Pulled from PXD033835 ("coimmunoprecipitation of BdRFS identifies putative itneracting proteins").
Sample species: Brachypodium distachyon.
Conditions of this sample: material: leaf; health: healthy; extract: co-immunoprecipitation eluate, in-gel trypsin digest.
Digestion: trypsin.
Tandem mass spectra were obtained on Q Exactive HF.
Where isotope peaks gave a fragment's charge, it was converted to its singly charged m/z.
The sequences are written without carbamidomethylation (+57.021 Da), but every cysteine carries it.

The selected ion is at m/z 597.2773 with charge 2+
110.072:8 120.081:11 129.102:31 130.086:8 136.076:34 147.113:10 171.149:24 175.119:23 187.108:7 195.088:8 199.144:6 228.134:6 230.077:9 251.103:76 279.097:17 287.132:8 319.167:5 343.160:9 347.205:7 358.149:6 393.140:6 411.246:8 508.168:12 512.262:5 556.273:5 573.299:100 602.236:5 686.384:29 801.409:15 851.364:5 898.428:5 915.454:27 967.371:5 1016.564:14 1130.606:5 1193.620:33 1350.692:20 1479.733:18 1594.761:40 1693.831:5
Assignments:
immonium Y	136.08
y1	175.12
internal ND	230.08
a2	251.10
b2	279.10
internal NDL	343.16
y3	347.21
b3	393.14
b4	508.17
y5-NH3	556.27
y5	573.30
y6	686.38
y7	801.41
y8-NH3	898.43
y8	915.45
What it could be: {"DYNDLPETAR": "99%"}
Modified residues: none; Molecular formula: C50H76N14O20; Calculated monoisotopic mass: 1192.5360 Da; Error: +3.4 ppm; Cleavages seen: 6 of 9; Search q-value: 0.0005; From protein: Adenylosuccinate synthetase, chloroplastic (LOC100841380, A0A0Q3J734); Location: 479-488; Measured neutral mass: 1192.540 Da; Residues the ladder does not order: D1-Y2, P6-E7, T8-A9